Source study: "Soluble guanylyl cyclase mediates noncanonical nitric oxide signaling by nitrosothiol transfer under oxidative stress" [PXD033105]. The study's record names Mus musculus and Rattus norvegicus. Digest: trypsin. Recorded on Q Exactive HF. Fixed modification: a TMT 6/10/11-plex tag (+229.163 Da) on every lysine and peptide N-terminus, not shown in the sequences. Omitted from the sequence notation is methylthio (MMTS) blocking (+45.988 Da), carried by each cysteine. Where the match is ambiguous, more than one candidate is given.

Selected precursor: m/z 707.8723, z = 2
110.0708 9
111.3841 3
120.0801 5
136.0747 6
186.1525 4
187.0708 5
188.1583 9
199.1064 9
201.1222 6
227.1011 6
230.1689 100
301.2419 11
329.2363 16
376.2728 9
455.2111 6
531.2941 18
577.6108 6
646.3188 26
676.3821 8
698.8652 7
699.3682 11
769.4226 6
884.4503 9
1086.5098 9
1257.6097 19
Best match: VSDDEYTK (very high)
Modifications: only the fixed ones
Calculated mass: 1413.7393 Da
Precursor error: -6.5 ppm
Intensity explained: 70%
Bonds covered: 4 of 7
Measured neutral mass: 1413.730 Da
Stretches of unproven order: S2-D3, E5-T7
Peak labels: 136.0747 = Y immonium; 230.1689 = whole tag; 301.2419 = a1+; 329.2363 = b1+; 376.2728 = y1+; 531.2941 = b3+; 646.3188 = b4+; 698.8652 = precursor-H2O++; 699.3682 = precursor-H2O++ isotope; 769.4226 = y4+; 884.4503 = y5+; 1086.5098 = y7+